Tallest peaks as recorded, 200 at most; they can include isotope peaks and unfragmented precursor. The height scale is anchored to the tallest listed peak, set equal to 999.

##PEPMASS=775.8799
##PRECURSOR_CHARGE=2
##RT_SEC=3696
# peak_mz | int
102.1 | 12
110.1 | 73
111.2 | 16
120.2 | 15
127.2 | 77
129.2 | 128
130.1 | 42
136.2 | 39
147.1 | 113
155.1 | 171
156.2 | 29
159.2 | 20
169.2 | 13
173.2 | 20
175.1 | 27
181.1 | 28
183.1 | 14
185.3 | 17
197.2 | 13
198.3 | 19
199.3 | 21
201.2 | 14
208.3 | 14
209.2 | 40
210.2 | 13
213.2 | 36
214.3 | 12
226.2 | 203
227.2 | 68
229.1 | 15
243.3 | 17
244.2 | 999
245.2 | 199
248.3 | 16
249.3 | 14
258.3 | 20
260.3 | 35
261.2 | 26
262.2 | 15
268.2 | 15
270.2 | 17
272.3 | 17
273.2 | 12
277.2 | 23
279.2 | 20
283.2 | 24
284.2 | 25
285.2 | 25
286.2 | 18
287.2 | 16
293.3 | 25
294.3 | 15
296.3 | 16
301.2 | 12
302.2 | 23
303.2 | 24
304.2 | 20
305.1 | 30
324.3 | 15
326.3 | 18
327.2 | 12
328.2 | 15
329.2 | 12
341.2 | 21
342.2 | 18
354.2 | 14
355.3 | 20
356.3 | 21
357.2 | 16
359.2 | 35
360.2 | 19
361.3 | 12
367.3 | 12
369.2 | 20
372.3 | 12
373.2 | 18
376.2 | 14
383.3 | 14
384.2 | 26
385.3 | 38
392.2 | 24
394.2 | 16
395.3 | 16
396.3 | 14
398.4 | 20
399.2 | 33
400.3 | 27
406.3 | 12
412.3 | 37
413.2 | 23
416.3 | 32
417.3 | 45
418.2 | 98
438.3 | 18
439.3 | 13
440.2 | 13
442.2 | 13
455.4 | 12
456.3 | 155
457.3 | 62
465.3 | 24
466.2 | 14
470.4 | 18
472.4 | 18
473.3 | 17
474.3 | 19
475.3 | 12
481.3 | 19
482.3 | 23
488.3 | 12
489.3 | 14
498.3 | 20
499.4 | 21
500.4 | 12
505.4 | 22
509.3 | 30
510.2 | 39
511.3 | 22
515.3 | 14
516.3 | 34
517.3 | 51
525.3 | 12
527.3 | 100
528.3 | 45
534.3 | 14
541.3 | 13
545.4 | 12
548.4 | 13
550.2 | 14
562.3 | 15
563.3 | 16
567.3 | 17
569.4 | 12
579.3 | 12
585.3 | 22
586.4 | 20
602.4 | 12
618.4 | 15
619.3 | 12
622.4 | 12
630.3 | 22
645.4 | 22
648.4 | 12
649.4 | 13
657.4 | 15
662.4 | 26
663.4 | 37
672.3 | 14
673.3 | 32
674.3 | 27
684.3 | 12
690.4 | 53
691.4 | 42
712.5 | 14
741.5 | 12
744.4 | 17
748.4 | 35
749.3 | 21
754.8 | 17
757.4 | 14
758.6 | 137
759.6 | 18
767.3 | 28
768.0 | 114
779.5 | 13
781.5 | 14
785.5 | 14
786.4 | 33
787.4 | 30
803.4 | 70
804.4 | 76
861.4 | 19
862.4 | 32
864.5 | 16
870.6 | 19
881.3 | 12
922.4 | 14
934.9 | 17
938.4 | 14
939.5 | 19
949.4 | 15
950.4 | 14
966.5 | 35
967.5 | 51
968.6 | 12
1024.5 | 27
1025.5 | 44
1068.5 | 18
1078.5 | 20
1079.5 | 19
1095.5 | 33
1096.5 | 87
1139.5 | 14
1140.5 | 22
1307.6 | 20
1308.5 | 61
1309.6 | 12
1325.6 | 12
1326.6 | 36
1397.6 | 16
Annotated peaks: 147.1 y1, 244.2 y2, 359.2 y3, 456.3 y4, 585.3 y5, 748.4 y6, 1024.5 y8, 663.4 y10 2+, 155.1 b1, 226.2 b2, 412.3 b3, 527.3 b4, 690.4 b5, 803.4 b6, 966.5 b7, 1095.5 b8, 129.2 y1-H2O, 341.2 y3-H2O, 209.2 b2-NH3, 509.3 b4-H2O, 510.2 b4-NH3, 673.3 b5-NH3, 786.4 b6-NH3, 127.2 a1, 384.2 a3, 499.4 a4, 662.4 a5, 136.2 Imm-Y, 457.3 y4 M+1, 528.3 b4 M+1, 749.3 y6 M+1
Possible identities:
1) [+26.0157]-KAWDYLYEPDPK [medium, 75%]

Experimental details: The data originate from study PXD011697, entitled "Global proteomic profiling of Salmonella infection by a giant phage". The sample derives from Salmonella phage SPN3US. Conditions of this sample: material: cells; medium: M9CA medium with glucose. Protease: trypsin. The experiment used Orbitrap Fusion Lumos as its mass spectrometer. MS2 resolution: low (0.5 m/z tolerance).